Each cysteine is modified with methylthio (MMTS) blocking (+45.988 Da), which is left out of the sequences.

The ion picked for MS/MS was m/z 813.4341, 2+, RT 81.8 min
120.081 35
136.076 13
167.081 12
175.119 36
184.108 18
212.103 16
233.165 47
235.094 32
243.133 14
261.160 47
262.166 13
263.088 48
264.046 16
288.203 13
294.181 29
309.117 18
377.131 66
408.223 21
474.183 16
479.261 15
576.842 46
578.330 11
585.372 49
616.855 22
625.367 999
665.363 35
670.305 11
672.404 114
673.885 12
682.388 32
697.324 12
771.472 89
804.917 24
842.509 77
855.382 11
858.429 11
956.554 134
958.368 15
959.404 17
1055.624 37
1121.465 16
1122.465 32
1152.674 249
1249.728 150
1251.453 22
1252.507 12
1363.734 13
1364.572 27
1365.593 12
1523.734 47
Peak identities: y1 (175.119), internal NP-CO (184.108), internal NP (212.103), a2 (235.094), b2 (263.088), internal CN (264.046), y2 (288.203), internal PPV (294.181), b3 (377.131), internal NPPV (408.223), b4 (474.183), internal PPVNA (479.261), y11++ (576.842), internal PPVNAV (578.330), y5 (585.372), y12-NH3++ (616.855), y12++ (625.367), b6 (670.305), y6 (672.404), y13++ (682.388), y7 (771.472), prec-NH3++ (804.917), y8 (842.509), b8 (855.382), y9 (956.554), y10 (1055.624), y11 (1152.674), y12 (1249.728)
Call: LCNPPVNAVSPTVIR, 0.99
Modifications: only the fixed ones
Theoretical neutral mass: 1624.8429 Da
Mass error: +6.6 ppm
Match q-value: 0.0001
Protein: Peroxisomal bifunctional enzyme (Ehhadh, P07896)
Protein positions: 16-30
Organism: Rattus norvegicus
Measured neutral mass: 1624.854 Da

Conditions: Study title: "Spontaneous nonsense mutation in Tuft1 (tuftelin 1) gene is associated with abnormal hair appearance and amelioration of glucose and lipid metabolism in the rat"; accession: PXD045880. Sample source (organism): Rattus norvegicus. Digest: trypsin. Setup: Orbitrap Exploris 480, HCD.